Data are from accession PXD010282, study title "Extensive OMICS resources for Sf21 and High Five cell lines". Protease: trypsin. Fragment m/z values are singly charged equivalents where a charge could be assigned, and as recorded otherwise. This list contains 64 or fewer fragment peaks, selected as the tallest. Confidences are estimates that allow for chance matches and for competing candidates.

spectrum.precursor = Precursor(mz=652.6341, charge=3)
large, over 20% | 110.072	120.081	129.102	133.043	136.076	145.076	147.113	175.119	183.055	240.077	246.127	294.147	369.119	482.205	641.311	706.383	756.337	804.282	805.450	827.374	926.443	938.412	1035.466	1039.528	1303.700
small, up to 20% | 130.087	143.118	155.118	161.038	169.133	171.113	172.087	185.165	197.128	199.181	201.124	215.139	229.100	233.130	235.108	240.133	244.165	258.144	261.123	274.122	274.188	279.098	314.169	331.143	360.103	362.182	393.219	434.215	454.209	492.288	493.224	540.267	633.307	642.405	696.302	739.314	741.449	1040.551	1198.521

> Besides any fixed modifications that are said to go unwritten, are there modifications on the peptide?
Yes, this peptide carries carbamidomethylation on C1.

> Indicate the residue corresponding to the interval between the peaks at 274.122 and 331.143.
The observed gap, 57.021, agrees with the residue mass of glycine (G), 57.021.

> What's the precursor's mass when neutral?
It is 1954.880 Da, since (m/z − 1.00728) × 3 gives that value.

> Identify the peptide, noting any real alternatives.
C(+57.02)LGNDEDIIVADTNNHR (confidence 99%)

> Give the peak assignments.
y1 at 175.119, y4 at 540.267, y5 at 641.311, y6 at 756.337, y7 at 827.374, y8 at 926.443, y9 at 1039.528, b2 at 274.122, b3 at 331.143, b7 at 804.282, y6-NH3 at 739.314, a1 at 133.043, a2 at 246.127, DED internal at 360.103, H immonium at 110.072